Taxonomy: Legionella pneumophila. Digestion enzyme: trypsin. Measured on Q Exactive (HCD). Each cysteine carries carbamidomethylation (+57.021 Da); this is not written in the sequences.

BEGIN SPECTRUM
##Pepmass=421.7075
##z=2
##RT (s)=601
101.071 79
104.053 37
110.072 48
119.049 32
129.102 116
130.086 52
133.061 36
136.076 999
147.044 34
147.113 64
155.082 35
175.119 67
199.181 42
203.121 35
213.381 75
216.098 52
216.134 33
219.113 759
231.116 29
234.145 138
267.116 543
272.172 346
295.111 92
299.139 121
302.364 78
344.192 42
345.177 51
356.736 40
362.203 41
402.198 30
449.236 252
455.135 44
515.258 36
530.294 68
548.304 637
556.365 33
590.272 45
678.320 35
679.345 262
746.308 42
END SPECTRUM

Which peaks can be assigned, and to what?
101.071 [immonium Q], 104.053 [immonium M], 129.102 [y1-H2O+], 130.086 [y1-NH3+], 136.076 [immonium Y], 147.113 [y1+], 203.121 [internal MV-CO], 216.098 [internal SQ], 216.134 [y2-H2O+], 231.116 [internal MV], 234.145 [y2+], 267.116 [a2+], 295.111 [b2+], 344.192 [y3-H2O+], 345.177 [y3-NH3+], 362.203 [y3+], 402.198 [internal VSQS], 449.236 [y4+], 530.294 [y5-H2O+], 548.304 [y5+], 679.345 [y6+]

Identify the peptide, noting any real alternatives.
YMVSQSK, probability 99%

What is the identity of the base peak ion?
m/z 136.076 corresponds to immonium Y, i.e. the immonium ion of tyrosine.

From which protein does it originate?
Cytochrome C (C3928_15345, A0A2S6EUE1), residues 525 to 531 (not unique: other genes encoding it, 5).